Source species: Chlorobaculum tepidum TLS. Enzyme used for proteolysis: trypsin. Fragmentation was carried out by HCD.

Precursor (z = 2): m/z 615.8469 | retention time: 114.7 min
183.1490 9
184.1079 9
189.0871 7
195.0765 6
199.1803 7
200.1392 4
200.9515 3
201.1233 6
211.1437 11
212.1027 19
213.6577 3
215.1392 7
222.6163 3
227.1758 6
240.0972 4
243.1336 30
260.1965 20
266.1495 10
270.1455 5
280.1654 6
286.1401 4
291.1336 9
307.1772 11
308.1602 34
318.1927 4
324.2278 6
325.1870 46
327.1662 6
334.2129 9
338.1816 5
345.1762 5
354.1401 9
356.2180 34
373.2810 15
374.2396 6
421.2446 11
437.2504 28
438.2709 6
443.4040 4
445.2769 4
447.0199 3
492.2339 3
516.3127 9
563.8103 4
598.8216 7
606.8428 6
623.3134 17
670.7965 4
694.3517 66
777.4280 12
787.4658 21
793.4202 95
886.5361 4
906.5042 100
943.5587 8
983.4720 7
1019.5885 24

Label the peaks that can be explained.
183.1490  PI-CO internal
184.1079  a2
195.0765  b2-NH3
199.1803  IL-CO internal
211.1437  PI internal
212.1027  b2
227.1758  IL internal
286.1401  ADV internal
307.1772  b3-H2O
308.1602  b3-NH3
324.2278  PIL internal
325.1870  b3
338.1816  y2
421.2446  b4-NH3
437.2504  y3
438.2709  b4
606.8428  precursor-H2O(2+)
623.3134  y5
694.3517  y6
793.4202  y7
906.5042  y8
1019.5885  y9

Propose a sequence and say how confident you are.
NPILVAADVYR (confidence 0.99)

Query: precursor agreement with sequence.
theoretical_mz=615.8457; error=+2.0 ppm.

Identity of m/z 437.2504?
It is y3 at m/z 437.2504: the last 3 residues (VYR), charge 1+.

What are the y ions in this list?
y2, y3, y5, y6, y7, y8 and y9.